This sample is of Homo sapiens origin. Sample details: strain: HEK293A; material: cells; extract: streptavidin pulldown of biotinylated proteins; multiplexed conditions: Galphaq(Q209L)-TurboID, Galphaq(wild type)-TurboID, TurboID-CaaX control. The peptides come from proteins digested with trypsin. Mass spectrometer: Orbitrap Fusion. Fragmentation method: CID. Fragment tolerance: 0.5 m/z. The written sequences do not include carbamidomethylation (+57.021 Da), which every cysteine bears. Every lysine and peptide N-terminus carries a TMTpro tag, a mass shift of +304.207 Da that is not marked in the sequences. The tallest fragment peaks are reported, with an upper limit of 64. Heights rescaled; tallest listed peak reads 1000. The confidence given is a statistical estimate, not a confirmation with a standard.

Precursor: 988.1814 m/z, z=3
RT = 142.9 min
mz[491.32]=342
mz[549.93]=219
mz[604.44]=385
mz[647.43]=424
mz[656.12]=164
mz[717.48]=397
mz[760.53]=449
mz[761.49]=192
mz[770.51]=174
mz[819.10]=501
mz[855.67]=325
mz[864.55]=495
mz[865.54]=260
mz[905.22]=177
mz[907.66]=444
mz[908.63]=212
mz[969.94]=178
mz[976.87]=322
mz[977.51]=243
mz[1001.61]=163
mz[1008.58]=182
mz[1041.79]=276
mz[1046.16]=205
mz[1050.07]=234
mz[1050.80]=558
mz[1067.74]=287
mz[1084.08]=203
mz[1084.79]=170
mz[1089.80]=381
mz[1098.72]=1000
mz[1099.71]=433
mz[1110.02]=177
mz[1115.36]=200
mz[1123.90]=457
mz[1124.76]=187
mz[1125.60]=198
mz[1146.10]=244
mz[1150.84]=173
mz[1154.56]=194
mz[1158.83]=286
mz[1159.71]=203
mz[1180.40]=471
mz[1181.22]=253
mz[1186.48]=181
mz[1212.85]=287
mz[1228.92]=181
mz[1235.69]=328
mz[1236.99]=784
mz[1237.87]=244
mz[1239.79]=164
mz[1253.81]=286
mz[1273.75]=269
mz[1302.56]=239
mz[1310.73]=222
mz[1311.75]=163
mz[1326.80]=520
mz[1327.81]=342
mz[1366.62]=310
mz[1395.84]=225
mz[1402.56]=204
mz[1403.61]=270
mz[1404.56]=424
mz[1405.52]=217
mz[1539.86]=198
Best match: VQDLFCSVGLNVNNPHFLIMQGR [very high, 99%]
Modified residues: only the fixed ones; Cleavages seen: 18 of 22; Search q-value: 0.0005; Protein's organism: Homo sapiens; Measured neutral mass: 2961.522 Da; Residues the ladder does not order: V1-D3, N11-V12, G22-R23
Peak labels: 491.32 = y(4); 549.93 = y(9)²⁺; 604.44 = y(5); 647.43 = b(3); 717.48 = y(6); 760.53 = b(4); 761.49 = b(4) isotope; 770.51 = y(13)²⁺; 819.10 = b(12)²⁺; 855.67 = y(15)²⁺; 864.55 = y(7); 865.54 = y(7) isotope; 905.22 = y(16)²⁺; 907.66 = b(5); 908.63 = b(5) isotope; 1001.61 = y(8); 1050.07 = b(16)²⁺; 1067.74 = b(6); 1098.72 = y(9); 1099.71 = y(9) isotope; 1123.90 = b(17)²⁺; 1154.56 = b(7); 1158.83 = y(20)²⁺; 1180.40 = b(18)²⁺; 1212.85 = y(10); 1236.99 = b(19)²⁺; 1253.81 = b(8); 1302.56 = b(20)²⁺; 1310.73 = b(9); 1311.75 = b(9) isotope; 1326.80 = y(11); 1327.81 = y(11) isotope; 1366.62 = b(21)²⁺; 1395.84 = a(10); 1539.86 = y(13)